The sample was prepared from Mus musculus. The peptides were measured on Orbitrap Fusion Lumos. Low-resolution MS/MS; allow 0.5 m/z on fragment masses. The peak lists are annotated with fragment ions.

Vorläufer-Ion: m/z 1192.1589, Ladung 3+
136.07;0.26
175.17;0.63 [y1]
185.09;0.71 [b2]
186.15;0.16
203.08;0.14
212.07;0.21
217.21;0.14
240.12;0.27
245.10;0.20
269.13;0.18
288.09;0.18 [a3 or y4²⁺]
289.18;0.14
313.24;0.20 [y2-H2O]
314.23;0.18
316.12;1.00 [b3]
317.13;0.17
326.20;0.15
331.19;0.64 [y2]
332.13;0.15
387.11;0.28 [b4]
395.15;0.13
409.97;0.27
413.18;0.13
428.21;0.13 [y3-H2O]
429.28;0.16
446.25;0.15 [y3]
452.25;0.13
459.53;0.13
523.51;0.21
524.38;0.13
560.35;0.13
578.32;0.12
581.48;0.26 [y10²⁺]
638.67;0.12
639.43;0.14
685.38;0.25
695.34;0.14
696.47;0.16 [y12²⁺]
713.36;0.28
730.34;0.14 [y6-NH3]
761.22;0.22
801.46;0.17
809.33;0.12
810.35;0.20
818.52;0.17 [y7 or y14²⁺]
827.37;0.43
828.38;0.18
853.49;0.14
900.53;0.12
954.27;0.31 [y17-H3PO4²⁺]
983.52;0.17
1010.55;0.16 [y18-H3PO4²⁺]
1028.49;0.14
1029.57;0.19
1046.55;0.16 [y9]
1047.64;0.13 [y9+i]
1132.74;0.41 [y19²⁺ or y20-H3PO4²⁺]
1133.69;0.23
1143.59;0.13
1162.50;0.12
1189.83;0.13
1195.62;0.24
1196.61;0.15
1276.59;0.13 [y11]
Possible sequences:
1. [+42.0106]-AAMAPGGGGSGSGVNPFLS[+79.9663]DSDEDDDEVAATEDRR (prob. 55%)
2. [+42.0106]-AAMAPGGGGSGSGVNPFLSDS[+79.9663]DEDDDEVAATEDRR (prob. 40%)
The fragments leave the site open.
Protein match: RAB11-binding protein RELCH (Relch, Q148V7)
Position in protein: 2-36